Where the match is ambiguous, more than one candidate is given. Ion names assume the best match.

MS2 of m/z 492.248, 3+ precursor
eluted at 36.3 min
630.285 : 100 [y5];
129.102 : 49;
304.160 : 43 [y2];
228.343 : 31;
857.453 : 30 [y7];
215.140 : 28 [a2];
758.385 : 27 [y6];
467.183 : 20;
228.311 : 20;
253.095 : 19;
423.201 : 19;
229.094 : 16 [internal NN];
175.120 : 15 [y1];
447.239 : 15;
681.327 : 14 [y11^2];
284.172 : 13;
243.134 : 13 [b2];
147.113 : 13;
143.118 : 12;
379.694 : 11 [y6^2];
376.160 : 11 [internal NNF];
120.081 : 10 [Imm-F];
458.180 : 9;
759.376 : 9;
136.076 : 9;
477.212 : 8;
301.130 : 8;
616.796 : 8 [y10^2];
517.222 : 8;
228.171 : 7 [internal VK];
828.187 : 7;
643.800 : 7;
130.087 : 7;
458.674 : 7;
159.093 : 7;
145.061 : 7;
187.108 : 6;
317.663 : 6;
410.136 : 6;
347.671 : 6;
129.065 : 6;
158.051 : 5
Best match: IENNFVKPNDER [0.99]
PTMs: none | Calculated mass: 1473.7212 Da | Matched intensity: 50% | Cleavages seen: 7 of 11 | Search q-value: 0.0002 | Taxon: Kingella kingae | Residues the ladder does not order: N3-F5, P8-D10

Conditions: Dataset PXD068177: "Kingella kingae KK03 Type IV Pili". The sample comes from Kingella kingae PYKK081. Recorded for this sample: strain: KK03; genotype: wild type; material: purified type IV pili; medium: chocolate agar. Digestion was done with trypsin. Instrument of acquisition: Orbitrap Exploris 480.